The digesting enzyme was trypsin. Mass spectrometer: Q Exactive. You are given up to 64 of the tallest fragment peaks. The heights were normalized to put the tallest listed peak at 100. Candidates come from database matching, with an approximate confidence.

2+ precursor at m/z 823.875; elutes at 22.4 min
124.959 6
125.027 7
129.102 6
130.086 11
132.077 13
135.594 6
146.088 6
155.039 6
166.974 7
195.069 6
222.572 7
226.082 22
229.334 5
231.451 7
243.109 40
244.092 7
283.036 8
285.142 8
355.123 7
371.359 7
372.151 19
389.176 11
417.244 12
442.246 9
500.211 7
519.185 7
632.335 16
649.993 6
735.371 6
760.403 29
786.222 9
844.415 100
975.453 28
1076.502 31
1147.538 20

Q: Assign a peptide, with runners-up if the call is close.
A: NQEQATMPDNTAAQK
Certainty: 0.99
Lower-ranked matches: none in contention

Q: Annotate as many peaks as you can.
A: 417.244 is y4, 632.335 is y6, 844.415 is y8, 975.453 is y9, 1076.502 is y10, 1147.538 is y11, 243.109 is b2, 372.151 is b3, 500.211 is b4, 129.102 is y1-H2O, 130.086 is y1-NH3, 226.082 is b2-NH3, 355.123 is b3-NH3